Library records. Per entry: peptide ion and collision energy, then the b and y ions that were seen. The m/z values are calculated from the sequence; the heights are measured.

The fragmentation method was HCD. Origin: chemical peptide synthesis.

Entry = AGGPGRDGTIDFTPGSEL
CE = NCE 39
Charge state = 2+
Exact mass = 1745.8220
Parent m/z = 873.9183
mz, height, assignment
1399.660, 0.01, b15
1245.586, 0.13, b13
1144.538, 0.12, b12
997.470, 1.00, b11
882.443, 0.06, b10
769.359, 0.08, b9
668.311, 0.02, b8
623.297, 0.02, b13^2
611.290, 0.15, b7
603.298, 0.04, y6
502.251, 0.74, y5
499.239, 0.03, b11^2
496.263, 0.09, b6
405.198, 0.04, y4
385.183, 0.01, b9^2
348.177, 0.07, y3
340.162, 0.02, b5
283.140, 0.01, b4
261.145, 0.05, y2
186.087, 0.02, b3
132.102, 0.06, y1
129.066, 0.02, b2

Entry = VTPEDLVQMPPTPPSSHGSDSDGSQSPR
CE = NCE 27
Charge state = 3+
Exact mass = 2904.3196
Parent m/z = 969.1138
mz, height, assignment
1353.109, 0.06, y26^2
1182.548, 0.02, y23^2
1126.006, 0.07, y22^2
1092.455, 0.01, y11
1076.472, 0.10, y21^2
1013.497, 0.12, b9
1012.442, 0.16, y20^2
946.922, 1.00, y19^2
898.396, 0.01, y18^2
882.457, 0.06, b8
849.869, 0.01, y17^2
833.375, 0.01, y8
799.346, 0.21, y16^2
754.398, 0.04, b7
655.330, 0.03, b6
631.316, 0.02, y6
272.172, 0.14, y2
201.123, 0.02, b2
175.119, 0.01, y1

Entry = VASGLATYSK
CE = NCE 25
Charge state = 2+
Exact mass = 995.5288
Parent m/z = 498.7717
mz, height, assignment
897.468, 0.21, y9
826.430, 0.73, y8
739.398, 0.14, y7
682.377, 0.06, y6
498.256, 1.00, y4
449.237, 0.03, y9^2
428.250, 0.04, b5
413.719, 0.06, y8^2
397.208, 0.04, y3
258.145, 0.06, b3
234.145, 0.05, y2
171.113, 0.45, b2
147.113, 0.09, y1

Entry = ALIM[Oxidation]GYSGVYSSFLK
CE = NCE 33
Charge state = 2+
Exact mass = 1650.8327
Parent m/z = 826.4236
mz, height, assignment
1467.719, 0.05, y13
1354.635, 0.32, y12
1245.582, 0.01, b12
1207.599, 1.00, y11
1150.578, 0.24, y10
987.515, 0.84, y9
908.455, 0.03, b9
900.483, 0.44, y8
843.461, 0.11, y7
809.386, 0.02, b8
752.365, 0.01, b7
744.393, 0.55, y6
734.363, 0.07, y13^2
677.821, 0.08, y12^2
665.333, 0.04, b6
581.329, 0.45, y5
502.269, 0.06, b5
494.297, 0.30, y4
445.248, 0.19, b4
407.265, 0.23, y3
298.213, 0.72, b3
260.197, 0.23, y2
185.128, 1.00, b2
147.113, 0.20, y1

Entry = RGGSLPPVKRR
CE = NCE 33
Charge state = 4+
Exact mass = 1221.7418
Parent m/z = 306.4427
mz, height, assignment
655.436, 0.16, y5
558.383, 0.06, y4
471.267, 0.17, b5
459.315, 0.08, y3
376.748, 0.39, y6^2
358.183, 0.76, b4
328.222, 1.00, y5^2
279.695, 0.05, y4^2
271.151, 0.07, b3
214.130, 0.04, b2
175.119, 0.54, y1

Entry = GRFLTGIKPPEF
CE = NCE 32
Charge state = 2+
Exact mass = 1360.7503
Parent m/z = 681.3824
mz, height, assignment
1001.567, 0.01, y9
970.583, 0.03, b9
888.483, 0.01, y8
873.531, 1.00, b8
787.435, 0.01, y7
745.436, 0.18, b7
632.352, 0.06, b6
617.329, 0.05, y5
598.843, 0.12, b11^2
575.330, 0.02, b5
534.322, 0.03, b10^2
489.234, 0.98, y4
485.795, 0.30, b9^2
474.282, 0.01, b4
437.269, 0.01, b8^2
392.182, 0.21, y3
361.198, 0.01, b3
295.129, 0.01, y2
214.130, 0.03, b2
166.086, 0.04, y1

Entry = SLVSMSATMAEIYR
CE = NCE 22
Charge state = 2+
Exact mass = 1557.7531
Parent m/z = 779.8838
mz, height, assignment
1358.644, 0.14, y12
1259.576, 0.86, y11
1221.585, 0.02, b12
1172.544, 0.29, y10
1108.501, 0.04, b11
1041.503, 1.00, y9
979.459, 0.06, b10
954.471, 0.46, y8
908.422, 0.03, b9
883.434, 0.62, y7
782.387, 0.32, y6
777.381, 0.05, b8
679.826, 0.28, y12^2
676.333, 0.07, b7
651.346, 0.39, y5
630.292, 0.07, y11^2
605.296, 0.10, b6
586.776, 0.03, y10^2
580.309, 0.24, y4
521.255, 0.02, y9^2
518.264, 0.09, b5
451.266, 0.12, y3
387.224, 0.17, b4
338.182, 0.17, y2
300.192, 0.35, b3
201.123, 0.50, b2
175.119, 0.09, y1

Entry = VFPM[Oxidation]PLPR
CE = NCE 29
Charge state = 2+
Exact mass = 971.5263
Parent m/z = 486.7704
mz, height, assignment
873.465, 0.01, y7
726.397, 0.46, y6
629.344, 0.07, y5
482.309, 0.73, y4
437.236, 0.07, y7^2
385.256, 0.01, y3
363.702, 1.00, y6^2
315.176, 0.04, y5^2
272.172, 0.03, y2
247.144, 0.09, b2
241.658, 0.01, y4^2
175.119, 0.01, y1